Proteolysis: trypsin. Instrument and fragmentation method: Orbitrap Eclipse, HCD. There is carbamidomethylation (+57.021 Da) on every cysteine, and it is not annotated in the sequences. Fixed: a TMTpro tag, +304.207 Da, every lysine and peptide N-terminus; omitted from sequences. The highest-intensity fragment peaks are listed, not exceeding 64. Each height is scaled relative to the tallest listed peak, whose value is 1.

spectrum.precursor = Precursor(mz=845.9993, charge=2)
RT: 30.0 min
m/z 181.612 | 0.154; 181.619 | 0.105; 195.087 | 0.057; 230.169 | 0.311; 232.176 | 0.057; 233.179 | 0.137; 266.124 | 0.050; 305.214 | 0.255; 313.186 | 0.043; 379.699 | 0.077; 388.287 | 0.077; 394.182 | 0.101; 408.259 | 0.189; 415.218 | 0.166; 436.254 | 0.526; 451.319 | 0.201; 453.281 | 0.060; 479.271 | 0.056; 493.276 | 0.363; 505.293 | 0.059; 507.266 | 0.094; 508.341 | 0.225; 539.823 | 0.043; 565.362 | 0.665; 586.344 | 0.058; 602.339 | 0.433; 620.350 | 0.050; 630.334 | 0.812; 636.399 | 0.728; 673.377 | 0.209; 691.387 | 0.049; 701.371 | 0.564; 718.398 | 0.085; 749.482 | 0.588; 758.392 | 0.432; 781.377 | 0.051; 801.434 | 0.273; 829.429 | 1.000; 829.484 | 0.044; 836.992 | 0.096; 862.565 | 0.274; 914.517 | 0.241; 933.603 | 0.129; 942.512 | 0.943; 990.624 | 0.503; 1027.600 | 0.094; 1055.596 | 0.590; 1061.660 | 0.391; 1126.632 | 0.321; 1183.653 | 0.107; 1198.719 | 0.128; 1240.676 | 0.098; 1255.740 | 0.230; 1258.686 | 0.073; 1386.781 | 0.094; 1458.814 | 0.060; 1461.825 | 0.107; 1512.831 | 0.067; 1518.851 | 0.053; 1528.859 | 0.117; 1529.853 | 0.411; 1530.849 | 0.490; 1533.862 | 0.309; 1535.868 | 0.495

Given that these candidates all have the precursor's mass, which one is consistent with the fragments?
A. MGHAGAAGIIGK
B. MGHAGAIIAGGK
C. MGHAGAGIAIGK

Chosen: B (MGHAGAIIAGGK). Compare the matched b and y ions: 17 for A, 23 for B and 17 for C.

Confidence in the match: 99%
Assignments: internal GH at 195.087 | internal GHA at 266.124 | cleaved tag at 305.214 | internal AGAI at 313.186 | a1 at 408.259 | b6^2 at 415.218 | b1 at 436.254 | y1 at 451.319 | b2 at 493.276 | y2 at 508.341 | y3 at 565.362 | a3 at 602.339 | b3 at 630.334 | y4 at 636.399 | a4 at 673.377 | b4 at 701.371 | y5 at 749.482 | b5 at 758.392 | a6 at 801.434 | b6 at 829.429 | precursor-H2O^2 at 836.992 | y6 at 862.565 | a7 at 914.517 | y7 at 933.603 | b7 at 942.512 | y8 at 990.624 | a8 at 1027.600 | b8 at 1055.596 | y9 at 1061.660 | b9 at 1126.632 | b10 at 1183.653 | y10 at 1198.719 | b11 at 1240.676 | y11 at 1255.740